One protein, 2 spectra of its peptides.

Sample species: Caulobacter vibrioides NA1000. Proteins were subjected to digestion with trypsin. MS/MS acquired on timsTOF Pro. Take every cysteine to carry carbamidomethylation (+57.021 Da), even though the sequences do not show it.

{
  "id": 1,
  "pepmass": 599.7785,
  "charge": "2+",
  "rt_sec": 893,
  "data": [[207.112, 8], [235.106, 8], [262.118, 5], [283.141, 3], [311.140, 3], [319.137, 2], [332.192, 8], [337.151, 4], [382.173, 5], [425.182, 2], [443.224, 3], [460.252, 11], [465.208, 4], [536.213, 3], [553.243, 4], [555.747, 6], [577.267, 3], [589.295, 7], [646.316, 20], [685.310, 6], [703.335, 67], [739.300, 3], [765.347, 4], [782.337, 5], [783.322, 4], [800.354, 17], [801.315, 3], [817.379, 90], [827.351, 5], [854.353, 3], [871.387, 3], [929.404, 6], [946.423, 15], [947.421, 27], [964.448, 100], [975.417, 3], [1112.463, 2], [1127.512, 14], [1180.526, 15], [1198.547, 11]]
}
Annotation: 332.192 -> y(3) +GQK, 460.252 -> y(4) +Q, 589.295 -> y(5) +E, 646.316 -> y(6) +G, 703.335 -> y(7) +G, 817.379 -> y(8) +N, 964.448 -> y(9) +F, 1127.512 -> y(10) +Y, 235.106 -> b(2) +AY, 382.173 -> b(3) +F, 553.243 -> b(5) +NG, 739.300 -> b(7) +GE, 443.224 -> y(4)-17, 800.354 -> y(8)-17, 946.423 -> y(9)-18, 947.421 -> y(9)-17, 555.747 -> y(10)-17^2, 536.213 -> b(5)-17, 207.112 -> a(2), 1198.547 -> precursor, 262.118 -> internal FN, 311.140 -> internal YF, 319.137 -> internal FNG, 425.182 -> internal YFN
Sequences that fit: {"AYFNGGEQGQK": "99%"}

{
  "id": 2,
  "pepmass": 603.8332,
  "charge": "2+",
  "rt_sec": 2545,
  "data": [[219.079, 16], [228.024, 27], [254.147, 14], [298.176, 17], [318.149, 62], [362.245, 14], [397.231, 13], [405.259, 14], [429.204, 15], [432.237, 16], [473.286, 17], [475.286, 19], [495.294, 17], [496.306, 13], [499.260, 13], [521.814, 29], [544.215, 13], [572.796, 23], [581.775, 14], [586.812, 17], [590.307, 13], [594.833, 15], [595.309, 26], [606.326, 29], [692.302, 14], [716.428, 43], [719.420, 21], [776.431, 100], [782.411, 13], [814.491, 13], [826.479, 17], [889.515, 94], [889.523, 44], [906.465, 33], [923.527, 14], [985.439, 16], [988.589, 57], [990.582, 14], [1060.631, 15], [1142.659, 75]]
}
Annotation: 475.286 -> y(4), 606.326 -> y(5) +M, 776.431 -> y(7) +GL, 889.515 -> y(8) +L, 988.589 -> y(9) +V, 219.079 -> b(2) +M[Oxidation]A, 318.149 -> b(3) +V, 254.147 -> b(3)-64
Sequences that fit: {"M[Oxidation]AVLGLMNTLK": "99%"}

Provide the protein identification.
Short-chain alcohol dehydrogenase (CCNA_02178, A0A0H3C9R0).

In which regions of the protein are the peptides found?
MAVLGLMNTLK (171-181), AYFNGGEQGQK (283-293).

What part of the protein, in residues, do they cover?
7%, that is 22 of 301 residues.